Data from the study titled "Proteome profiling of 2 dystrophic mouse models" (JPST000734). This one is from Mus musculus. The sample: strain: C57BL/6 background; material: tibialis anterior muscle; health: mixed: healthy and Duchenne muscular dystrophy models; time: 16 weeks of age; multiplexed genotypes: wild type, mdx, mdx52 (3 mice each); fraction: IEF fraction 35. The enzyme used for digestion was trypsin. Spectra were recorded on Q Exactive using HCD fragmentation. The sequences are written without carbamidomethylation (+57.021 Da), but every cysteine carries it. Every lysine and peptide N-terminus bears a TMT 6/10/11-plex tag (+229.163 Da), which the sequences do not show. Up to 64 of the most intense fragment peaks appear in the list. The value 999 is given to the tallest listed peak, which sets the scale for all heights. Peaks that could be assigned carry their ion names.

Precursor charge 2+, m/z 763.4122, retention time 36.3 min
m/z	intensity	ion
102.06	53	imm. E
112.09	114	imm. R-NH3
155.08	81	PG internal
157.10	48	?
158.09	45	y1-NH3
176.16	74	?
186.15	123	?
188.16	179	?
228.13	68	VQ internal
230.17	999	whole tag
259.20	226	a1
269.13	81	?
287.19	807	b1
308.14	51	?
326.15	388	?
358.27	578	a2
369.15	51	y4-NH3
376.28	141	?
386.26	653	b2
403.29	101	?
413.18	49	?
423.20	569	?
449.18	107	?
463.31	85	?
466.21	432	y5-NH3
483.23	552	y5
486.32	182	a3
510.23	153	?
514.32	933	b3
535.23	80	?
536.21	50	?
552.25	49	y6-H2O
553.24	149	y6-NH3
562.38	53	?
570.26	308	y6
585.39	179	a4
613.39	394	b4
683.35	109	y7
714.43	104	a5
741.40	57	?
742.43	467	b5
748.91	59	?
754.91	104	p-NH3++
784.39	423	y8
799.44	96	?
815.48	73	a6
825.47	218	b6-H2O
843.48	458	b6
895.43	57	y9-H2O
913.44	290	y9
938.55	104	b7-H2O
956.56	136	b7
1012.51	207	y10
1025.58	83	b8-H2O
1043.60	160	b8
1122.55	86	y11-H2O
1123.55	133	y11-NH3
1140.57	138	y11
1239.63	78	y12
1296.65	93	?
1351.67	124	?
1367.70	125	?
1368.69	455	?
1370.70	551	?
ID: GVQVETISPGD(-h2o)GR
Certainty: high
Mods: dehydration on D11
Chemical formula: C62[13C]4H109N18[15N]O22
Calculated monoisotopic mass: 1524.8099 Da
Mass error: -0.0 ppm
Matched intensity: 73%
Backbone bonds with an ion: 8 of 12
Protein: Peptidyl-prolyl cis-trans isomerase FKBP1A (Fkbp1a, P26883)
Protein's organism: Mus musculus